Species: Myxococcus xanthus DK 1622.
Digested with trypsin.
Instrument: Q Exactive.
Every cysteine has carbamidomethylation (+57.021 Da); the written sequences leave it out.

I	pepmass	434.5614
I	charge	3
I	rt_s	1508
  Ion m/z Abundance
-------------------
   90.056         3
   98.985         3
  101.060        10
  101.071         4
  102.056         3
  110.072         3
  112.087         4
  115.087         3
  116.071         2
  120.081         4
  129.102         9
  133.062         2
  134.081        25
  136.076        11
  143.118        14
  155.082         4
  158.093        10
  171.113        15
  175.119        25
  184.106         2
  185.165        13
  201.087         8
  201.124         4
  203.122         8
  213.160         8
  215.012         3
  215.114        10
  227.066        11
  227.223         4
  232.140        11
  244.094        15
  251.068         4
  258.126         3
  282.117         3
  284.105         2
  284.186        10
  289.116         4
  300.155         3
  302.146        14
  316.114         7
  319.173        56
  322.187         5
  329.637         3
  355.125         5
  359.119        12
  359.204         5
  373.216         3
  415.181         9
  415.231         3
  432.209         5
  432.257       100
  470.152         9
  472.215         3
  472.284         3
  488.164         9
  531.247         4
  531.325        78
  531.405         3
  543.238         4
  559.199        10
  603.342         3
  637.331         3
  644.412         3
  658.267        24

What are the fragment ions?
m/z 101.071: Q immonium
m/z 102.056: E immonium
m/z 112.087: R-NH3 immonium
m/z 143.118: a2
m/z 158.093: y1-NH3
m/z 171.113: b2
m/z 175.119: y1
m/z 185.165: internal IV-CO
m/z 201.087: internal AE
m/z 201.124: internal LS
m/z 213.160: internal IV
m/z 215.114: y2-NH3
m/z 232.140: y2
m/z 244.094: internal DQ
m/z 300.155: b3
m/z 302.146: y3-NH3
m/z 316.114: internal AED
m/z 319.173: y3
m/z 359.119: internal DQD
m/z 415.181: b4
m/z 415.231: y4-NH3
m/z 432.257: y4
m/z 488.164: internal EDQD
m/z 531.325: y5
m/z 543.238: b5
m/z 644.412: y6
m/z 658.267: b6

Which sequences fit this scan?
VAEDQDIVLSGR
Assignment confidence: 99%

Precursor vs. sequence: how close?
With a calculated m/z of 434.5614, the error comes to +0.1 ppm.

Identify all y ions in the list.
y1, y2, y3, y4, y5 and y6.

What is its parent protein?
Lipoprotein (MXAN_5297, Q1D1M5), residues 10 to 21.